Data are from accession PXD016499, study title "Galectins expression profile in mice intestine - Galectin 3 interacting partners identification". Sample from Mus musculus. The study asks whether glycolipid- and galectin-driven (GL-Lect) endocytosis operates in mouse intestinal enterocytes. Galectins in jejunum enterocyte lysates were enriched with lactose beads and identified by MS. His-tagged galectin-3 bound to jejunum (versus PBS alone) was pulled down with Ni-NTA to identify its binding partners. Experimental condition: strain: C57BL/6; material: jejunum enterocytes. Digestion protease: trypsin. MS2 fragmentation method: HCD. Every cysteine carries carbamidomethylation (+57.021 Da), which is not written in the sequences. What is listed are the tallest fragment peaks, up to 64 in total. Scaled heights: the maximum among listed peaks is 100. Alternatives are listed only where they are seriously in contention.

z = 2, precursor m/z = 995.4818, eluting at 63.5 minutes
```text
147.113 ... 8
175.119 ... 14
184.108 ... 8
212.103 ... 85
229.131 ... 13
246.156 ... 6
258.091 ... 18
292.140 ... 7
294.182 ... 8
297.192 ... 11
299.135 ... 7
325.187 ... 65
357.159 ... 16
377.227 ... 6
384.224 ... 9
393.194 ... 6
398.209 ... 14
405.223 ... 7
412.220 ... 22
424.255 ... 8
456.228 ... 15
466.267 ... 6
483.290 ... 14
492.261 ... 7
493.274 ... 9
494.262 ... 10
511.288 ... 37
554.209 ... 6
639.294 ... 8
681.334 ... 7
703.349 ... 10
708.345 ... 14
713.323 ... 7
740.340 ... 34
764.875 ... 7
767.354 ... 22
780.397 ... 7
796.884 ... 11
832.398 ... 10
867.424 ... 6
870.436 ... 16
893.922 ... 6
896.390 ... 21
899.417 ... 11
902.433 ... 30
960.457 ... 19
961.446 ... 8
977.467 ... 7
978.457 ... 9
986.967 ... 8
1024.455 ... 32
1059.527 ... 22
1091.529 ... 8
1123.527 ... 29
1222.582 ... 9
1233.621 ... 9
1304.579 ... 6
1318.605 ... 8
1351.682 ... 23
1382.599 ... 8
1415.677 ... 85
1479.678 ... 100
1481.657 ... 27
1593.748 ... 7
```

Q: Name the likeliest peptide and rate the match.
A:
- VSPNLPCVVQEGAM[+15.9949]VM[+15.9949]AR (99%)

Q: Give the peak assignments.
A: 175.12 [y1], 184.11 [int PN-CO], 212.10 [int PN], 229.13 [y2-NH3], 246.16 [y2], 258.09 [int PC], 299.14 [int SPN], 325.19 [int PNL], 357.16 [int PCV], 393.19 [y3], 398.21 [b4], 412.22 [int SPNL], 456.23 [int PCVV], 483.29 [a5], 492.26 [y4], 493.27 [b5-H2O], 494.26 [b5-NH3], 511.29 [b5], 639.29 [y5], 708.35 [y13-CH4SO(2+)], 740.34 [y13(2+)], 767.35 [y7], 796.88 [y14(2+)], 832.40 [y8-CH4SO], 870.44 [y16-CH4SO(2+)], 893.92 [y16-NH3(2+)], 896.39 [y8], 902.43 [y16(2+)], 960.46 [y9-CH4SO], 986.97 [p-NH3(2+)], 1024.46 [y9], 1059.53 [y10-CH4SO], 1123.53 [y10], 1222.58 [y11], 1351.68 [b13], 1415.68 [y13-CH4SO], 1479.68 [y13], 1481.66 [b14-NH3]